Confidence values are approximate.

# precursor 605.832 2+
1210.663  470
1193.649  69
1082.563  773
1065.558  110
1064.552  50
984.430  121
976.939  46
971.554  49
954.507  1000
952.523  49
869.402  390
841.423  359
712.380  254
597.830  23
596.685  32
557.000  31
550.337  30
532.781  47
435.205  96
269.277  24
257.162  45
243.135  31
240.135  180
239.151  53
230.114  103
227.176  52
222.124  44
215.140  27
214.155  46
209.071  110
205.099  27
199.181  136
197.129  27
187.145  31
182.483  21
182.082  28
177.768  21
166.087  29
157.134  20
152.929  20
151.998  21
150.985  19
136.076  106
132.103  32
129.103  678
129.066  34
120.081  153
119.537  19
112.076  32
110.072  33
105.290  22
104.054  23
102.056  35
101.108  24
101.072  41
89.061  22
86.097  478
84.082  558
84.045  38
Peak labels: y1 +F = 166.087, y5 = 712.380, y6 +E = 841.423, y7 +I = 954.507, y8 +Q = 1082.563, b2 +KQ = 257.162, y8-H2O = 1064.552, y8-H2O(2+) = 532.781, b2-H2O = 239.151, b2-NH3 = 240.135, a1 = 101.108, precursor = 1210.663, internal IE-CO = 215.140, internal IE = 243.135, immonium E-H2O = 84.045, immonium K-NH3 = 84.082, immonium L/I = 86.097, immonium Q = 101.072, immonium E = 102.056, immonium F = 120.081, immonium Y = 136.076
Candidate peptides: {"KQIEYRNLF": "very high"}
PTMs: none
Monoisotopic mass: 1209.6506 Da
Cleavages seen: 5 of 8
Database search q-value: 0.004
From protein: Deoxynucleoside triphosphate triphosphohydrolase SAMHD1 (SAMHD1, Q9Y3Z3)
Residues: 446-454
Observed mass: 1209.649 Da
Residues whose order the peaks leave open: Y5-L8

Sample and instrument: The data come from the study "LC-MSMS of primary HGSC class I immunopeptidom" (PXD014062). Species of origin: Homo sapiens. Recorded for this sample: material: ovarian tumor tissue; clinical group: high-grade serous ovarian carcinoma; extract: MHC class I immunoprecipitated peptides (W6/32). Digestion: none; peptides measured without protease treatment. MS instrument: Q Exactive HF.